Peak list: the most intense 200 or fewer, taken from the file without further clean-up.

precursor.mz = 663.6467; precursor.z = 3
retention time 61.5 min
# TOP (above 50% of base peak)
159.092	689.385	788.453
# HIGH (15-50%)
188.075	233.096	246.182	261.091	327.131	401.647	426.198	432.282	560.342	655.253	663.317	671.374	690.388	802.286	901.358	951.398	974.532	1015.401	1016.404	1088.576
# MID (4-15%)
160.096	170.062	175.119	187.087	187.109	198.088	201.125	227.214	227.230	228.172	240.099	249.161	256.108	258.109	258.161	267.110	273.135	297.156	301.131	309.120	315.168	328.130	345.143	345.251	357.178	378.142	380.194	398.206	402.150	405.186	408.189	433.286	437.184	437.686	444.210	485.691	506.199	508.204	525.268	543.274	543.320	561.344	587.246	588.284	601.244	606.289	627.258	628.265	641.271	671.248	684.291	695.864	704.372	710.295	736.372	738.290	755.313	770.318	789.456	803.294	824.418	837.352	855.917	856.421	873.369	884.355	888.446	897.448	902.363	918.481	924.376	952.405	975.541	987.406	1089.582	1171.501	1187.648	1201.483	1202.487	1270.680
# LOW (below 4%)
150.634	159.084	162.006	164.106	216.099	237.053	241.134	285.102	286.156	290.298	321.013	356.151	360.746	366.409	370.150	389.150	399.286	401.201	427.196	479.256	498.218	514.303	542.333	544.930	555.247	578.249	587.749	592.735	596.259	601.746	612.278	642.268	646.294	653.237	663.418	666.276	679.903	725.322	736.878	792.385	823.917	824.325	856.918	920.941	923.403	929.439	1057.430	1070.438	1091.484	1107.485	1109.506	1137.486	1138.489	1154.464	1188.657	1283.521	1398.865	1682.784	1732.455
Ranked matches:
  MEQEHM[Oxidation]VNWVEQSVVK (99%)
Modified residues: oxidation on M6
Formula: C85H133N23O28S2
Precursor error: +2.6 ppm
Intensity explained: 70%
Bond coverage: 14 of 15
Protein match: ATP synthase subunit b (atp5pb, Q5XJJ3)
Location: 206-221
Taxon: Danio rerio
Observed mass: 1987.918 Da
Fragment assignments: imm W = 159.09, imm W iso1 = 160.10, internal SV = 187.11, internal QS-H2O = 198.09, internal QS = 216.10, y2-H2O = 228.17, a2 = 233.10, internal EQ-H2O = 240.10, y2 = 246.18, internal EQ = 258.11, internal WV-CO = 258.16, b2 = 261.09, internal EH = 267.11, internal NW-CO = 273.14, internal HM[Oxidation] = 285.10, internal WV = 286.16, internal QSV-H2O = 297.16, internal NW = 301.13, internal QSV = 315.17, internal EQS-H2O = 327.13, internal EQS-H2O iso1 = 328.13, internal EQS = 345.14, y3 = 345.25, internal VEQ = 357.18, b3 = 389.15, b6^2 = 401.65, b6^2 iso1 = 402.15, y4 = 432.28, y4 iso1 = 433.29, internal VEQS = 444.21, y8-NH3^2 = 479.26, internal HM[Oxidation]VN = 498.22, b8^2 = 508.20, y5-H2O = 542.33, y5-NH3 = 543.32, y5 = 560.34, y5 iso1 = 561.34, b9-NH3^2 = 592.74, b9^2 = 601.24, b9^2 iso1 = 601.75, a5 = 627.26, a5 iso1 = 628.27, b5 = 655.25, y6-H2O = 671.37, y6 = 689.39, y6 iso1 = 690.39, y12-CH4SO^2 = 704.37, y12^2 = 736.37, y12^2 iso1 = 736.88, b6-CH4SO = 738.29, b12-H2O^2 = 770.32, y7 = 788.45, y7 iso1 = 789.46, y13-NH3^2 = 792.39, b6 = 802.29, b6 iso1 = 803.29, y14-H2O^2 = 855.92, y14-H2O^2 iso1 = 856.42, y14-H2O^2 iso2 = 856.92, y15-CH4SO^2 = 897.45, b7 = 901.36, b7 iso1 = 902.36, y15-NH3^2 = 920.94, y15^2 = 929.44, b8-CH4SO = 951.40, b8-CH4SO iso1 = 952.41, y8 = 974.53, y8 iso1 = 975.54, a8 = 987.41, b8 = 1015.40, b8 iso1 = 1016.40, y9 = 1088.58, y9 iso1 = 1089.58, b9-CH4SO = 1137.49, b9-CH4SO iso1 = 1138.49, y10 = 1187.65, y10 iso1 = 1188.66, b9 = 1201.48, b9 iso1 = 1202.49, y11-CH4SO = 1270.68, b10-NH3 = 1283.52

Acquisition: Sample source (organism): Danio rerio. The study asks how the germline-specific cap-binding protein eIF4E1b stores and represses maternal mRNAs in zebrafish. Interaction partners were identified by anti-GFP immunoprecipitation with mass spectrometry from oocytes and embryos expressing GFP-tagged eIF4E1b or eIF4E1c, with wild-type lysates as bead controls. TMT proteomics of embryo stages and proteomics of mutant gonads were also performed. The protease here was trypsin. Note that fragmentation was by HCD.